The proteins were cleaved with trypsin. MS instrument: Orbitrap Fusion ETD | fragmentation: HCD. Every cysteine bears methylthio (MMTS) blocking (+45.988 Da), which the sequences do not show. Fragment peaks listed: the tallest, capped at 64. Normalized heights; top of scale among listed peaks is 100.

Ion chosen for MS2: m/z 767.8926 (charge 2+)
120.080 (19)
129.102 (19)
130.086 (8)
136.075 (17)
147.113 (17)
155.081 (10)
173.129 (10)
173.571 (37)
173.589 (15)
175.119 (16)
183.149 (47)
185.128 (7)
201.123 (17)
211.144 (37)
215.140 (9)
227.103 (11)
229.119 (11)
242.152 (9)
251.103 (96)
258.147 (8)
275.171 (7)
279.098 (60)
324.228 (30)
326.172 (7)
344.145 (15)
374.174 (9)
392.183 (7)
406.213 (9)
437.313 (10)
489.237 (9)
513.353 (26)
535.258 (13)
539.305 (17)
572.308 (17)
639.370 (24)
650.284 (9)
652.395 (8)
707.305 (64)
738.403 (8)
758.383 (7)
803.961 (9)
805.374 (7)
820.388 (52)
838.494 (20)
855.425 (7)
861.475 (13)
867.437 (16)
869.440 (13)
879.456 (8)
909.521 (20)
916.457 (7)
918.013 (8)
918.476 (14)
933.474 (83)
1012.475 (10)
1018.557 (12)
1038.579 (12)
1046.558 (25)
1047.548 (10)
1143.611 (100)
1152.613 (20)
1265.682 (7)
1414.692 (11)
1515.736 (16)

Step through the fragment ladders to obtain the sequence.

The precursor's neutral mass is 1533.771 Da, given m/z 767.8926 and charge 2+.

The y ladder begins at 19.018 (water plus a proton) and is read from the C-terminus:
y1 147.113: +128.095 = K
y2 275.171: +128.058 = Q
y3 406.213: +131.042 = M
y4 535.258: +129.045 = E
y5 650.284: +115.026 = D
y6 707.305: +57.021 = G
y7 820.388: +113.083 = L/I
y8 933.474: +113.086 = L/I
y9 1046.558: +113.084 = L/I
y10 1143.611: +97.053 = P
What is left from the last y ion to MH+: 391.17 = unidentified residues

For the b series, read from the N-terminus and start from a proton (1.007):
b2 279.098: +278.091 = a gap (could be D + Y, or F + M, or M + M(+15.99), in either order)
b3 392.183: +113.085 = L/I
b4 489.237: +97.054 = P

Putting the steps together: [278.091]LPLLLGDEMQK. This is not a full sequence. L stands for leucine or isoleucine, which have the same mass.

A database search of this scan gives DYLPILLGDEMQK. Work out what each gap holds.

The gap of 278.091 is DY, calculated 278.090.
The peptide's calculated mass is 1533.775 Da.

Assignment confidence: 99%
Peak labels: 129.102 -> y1-H2O, 130.086 -> y1-NH3, 136.075 -> imm. Y, 147.113 -> y1, 183.149 -> int. LP-CO, 211.144 -> int. LP, 251.103 -> a2, 258.147 -> y2-NH3, 275.171 -> y2, 279.098 -> b2, 324.228 -> int. LPI, 374.174 -> b3-H2O, 392.183 -> b3, 406.213 -> y3, 437.313 -> int. LPIL, 489.237 -> b4, 535.258 -> y4, 572.308 -> y10²⁺, 650.284 -> y5, 707.305 -> y6, 820.388 -> y7, 933.474 -> y8, 1046.558 -> y9, 1143.611 -> y10